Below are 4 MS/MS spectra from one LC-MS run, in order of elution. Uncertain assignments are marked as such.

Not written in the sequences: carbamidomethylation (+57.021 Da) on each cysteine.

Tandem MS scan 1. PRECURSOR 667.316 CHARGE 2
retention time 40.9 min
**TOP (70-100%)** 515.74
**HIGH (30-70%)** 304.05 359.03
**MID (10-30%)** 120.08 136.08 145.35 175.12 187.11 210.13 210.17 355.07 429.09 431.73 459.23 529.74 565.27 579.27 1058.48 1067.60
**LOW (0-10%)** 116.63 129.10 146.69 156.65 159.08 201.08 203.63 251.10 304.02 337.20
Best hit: no confident match

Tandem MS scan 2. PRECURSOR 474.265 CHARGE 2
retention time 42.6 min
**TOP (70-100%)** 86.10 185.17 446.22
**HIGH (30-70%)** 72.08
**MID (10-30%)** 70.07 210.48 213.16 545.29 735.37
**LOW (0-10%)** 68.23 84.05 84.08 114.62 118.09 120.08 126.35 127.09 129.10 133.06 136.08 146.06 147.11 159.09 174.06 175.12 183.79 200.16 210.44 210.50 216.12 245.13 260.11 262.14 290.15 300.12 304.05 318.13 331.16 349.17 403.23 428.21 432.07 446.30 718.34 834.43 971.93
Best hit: unidentified

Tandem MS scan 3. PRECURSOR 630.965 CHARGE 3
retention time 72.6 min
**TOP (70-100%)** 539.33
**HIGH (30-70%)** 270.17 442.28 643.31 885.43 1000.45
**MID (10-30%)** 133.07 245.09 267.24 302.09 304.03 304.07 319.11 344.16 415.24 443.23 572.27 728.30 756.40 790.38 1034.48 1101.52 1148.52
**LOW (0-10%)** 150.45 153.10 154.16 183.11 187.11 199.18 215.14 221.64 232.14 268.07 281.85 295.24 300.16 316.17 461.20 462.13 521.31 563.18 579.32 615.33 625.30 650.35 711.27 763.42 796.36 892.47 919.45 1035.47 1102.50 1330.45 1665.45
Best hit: no reliable match

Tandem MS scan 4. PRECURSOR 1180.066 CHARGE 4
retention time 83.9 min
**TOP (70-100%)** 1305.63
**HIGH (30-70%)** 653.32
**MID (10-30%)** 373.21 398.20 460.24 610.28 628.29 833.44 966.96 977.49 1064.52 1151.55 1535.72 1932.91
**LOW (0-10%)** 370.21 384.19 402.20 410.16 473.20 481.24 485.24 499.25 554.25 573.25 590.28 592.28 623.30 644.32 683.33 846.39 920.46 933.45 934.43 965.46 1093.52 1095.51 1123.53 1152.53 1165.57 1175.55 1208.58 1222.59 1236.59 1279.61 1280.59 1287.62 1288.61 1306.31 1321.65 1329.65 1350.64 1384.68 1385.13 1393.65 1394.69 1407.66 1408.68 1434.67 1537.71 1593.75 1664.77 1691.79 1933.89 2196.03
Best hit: no peptide assigned

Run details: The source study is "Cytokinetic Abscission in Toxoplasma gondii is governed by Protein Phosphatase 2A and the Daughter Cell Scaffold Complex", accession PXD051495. The sample was obtained from Toxoplasma gondii. Parasite lysates immunoprecipitated with anti-Ty or anti-myc on protein A beads; iST kit (IP) or urea/trypsin in-solution digestion (input); nanoLC C18 90 min gradient, Q Exactive HF, data-dependent HCD. Digestion of the proteins employed trypsin. Run on Q Exactive HF.